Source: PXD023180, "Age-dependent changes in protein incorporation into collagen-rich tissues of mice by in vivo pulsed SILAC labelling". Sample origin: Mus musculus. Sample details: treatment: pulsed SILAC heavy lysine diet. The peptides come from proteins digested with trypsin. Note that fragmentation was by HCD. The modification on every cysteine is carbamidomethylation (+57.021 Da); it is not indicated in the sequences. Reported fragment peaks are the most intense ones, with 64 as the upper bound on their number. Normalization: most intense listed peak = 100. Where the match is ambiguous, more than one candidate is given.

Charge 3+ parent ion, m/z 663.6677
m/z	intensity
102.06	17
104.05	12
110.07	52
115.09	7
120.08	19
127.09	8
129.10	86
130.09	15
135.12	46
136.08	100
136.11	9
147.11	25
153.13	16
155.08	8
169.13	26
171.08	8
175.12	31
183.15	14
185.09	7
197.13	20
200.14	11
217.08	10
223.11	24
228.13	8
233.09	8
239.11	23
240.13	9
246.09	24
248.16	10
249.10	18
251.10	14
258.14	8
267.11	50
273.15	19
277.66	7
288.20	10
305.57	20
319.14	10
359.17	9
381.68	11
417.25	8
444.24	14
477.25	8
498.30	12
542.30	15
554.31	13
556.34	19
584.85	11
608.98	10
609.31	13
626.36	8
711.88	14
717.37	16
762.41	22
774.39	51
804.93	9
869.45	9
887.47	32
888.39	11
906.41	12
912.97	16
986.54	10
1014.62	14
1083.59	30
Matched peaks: 175.12 is y1 +R, 417.25 is y3 +LE, 554.31 is y4 +H, 277.66 is y4^2+, 717.37 is y5 +Y, 774.39 is y6 +G, 887.47 is y7 +I, 444.24 is y7^2+, 986.54 is y8 +V, 1083.59 is y9 +P, 542.30 is y9^2+, 267.11 is b2 +HE, 477.25 is b4 +PI, 381.68 is b7^2+ +NNG, 906.41 is b9 +GS, 249.10 is b2-18, 888.39 is b9-18, 239.11 is a2, 169.13 is int(PV-28), 185.09 is int(SP), 197.13 is int(PV), 200.14 is int(IN-28), 228.13 is int(IN), 102.06 is immonium E, 110.07 is immonium H, 136.08 is immonium Y
Leading candidate: HEPINNGGSPVIGYHLER
Probability: 99%
Modifications: none | Chemical formula: C87H133N27O27 | Calculated monoisotopic mass: 1987.9864 Da | Intensity explained: 50% | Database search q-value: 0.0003 | Peptide ends: one end was not made by the enzyme | Order taken from the database: H1-E2, P3-I4, N5-G7, G8-S9, L16-E17